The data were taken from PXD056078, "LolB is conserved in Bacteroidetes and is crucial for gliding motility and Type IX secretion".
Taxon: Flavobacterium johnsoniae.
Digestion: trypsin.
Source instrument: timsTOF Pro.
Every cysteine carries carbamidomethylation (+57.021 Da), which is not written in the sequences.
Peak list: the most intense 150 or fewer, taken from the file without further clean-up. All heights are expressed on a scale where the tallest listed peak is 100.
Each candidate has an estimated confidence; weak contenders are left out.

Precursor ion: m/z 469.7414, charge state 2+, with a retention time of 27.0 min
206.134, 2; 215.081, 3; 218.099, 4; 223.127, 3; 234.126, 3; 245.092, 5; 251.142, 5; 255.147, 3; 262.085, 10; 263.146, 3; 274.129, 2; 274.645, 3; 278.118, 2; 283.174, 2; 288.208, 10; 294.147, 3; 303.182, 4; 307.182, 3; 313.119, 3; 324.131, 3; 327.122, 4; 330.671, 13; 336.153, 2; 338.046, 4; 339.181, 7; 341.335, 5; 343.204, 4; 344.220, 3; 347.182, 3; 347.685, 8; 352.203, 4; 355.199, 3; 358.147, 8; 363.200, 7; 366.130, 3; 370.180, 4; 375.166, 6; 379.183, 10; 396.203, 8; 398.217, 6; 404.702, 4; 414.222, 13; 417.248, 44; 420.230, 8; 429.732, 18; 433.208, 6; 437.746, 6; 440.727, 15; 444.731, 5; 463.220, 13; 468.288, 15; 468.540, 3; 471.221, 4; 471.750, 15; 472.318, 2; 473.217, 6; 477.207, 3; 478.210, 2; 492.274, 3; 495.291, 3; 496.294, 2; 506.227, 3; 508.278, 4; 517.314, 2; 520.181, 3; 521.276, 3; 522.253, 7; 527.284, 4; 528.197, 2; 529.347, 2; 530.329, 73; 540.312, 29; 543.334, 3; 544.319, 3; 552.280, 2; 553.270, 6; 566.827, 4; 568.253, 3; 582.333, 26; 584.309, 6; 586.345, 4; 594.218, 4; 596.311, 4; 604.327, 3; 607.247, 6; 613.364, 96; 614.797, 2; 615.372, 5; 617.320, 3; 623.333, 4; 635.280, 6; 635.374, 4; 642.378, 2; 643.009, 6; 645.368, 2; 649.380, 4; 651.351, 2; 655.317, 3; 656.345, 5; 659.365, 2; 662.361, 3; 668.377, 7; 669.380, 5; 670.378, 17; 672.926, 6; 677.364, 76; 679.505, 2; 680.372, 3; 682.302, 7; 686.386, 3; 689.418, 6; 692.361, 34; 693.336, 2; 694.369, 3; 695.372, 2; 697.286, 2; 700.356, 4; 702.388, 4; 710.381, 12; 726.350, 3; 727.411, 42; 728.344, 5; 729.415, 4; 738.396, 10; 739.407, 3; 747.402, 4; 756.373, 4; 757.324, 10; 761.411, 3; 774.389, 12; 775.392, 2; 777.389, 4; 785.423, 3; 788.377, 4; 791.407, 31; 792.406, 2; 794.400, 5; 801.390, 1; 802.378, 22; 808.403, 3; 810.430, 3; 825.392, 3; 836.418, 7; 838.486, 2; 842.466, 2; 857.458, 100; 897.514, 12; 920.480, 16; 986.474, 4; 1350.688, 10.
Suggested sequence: FNM[+15.9949]IEIR
ID confidence: 98%
Other possibilities: -
Mods: oxidation on M3
Molecular formula: C41H67N11O12S
Theoretical neutral mass: 937.4691 Da
Share of listed intensity explained: 34%
Protein: DUF3570 domain-containing protein (SAMN05444388_12510, A0A1M5W928)
Protein positions: 364-370
Taxon: Flavobacterium johnsoniae
Observed mass: 937.468 Da
Order not shown by the fragments: I6-R7
Ions assigned: [(288.208, "y2"), (417.248, "y3"), (530.329, "y4"), (677.364, "y5"), (339.181, "y5^2+"), (791.407, "y6"), (396.203, "y6^2+"), (613.364, "y5-CH4SO"), (659.365, "y5-H2O"), (330.671, "y5-NH3^2+"), (727.411, "y6-CH4SO"), (774.389, "y6-NH3"), (245.092, "b2-NH3"), (234.126, "a2"), (375.166, "internal-NM[+15.9949]I"), (775.392, "y6-NH3 M+1"), (792.406, "y6 M+1")]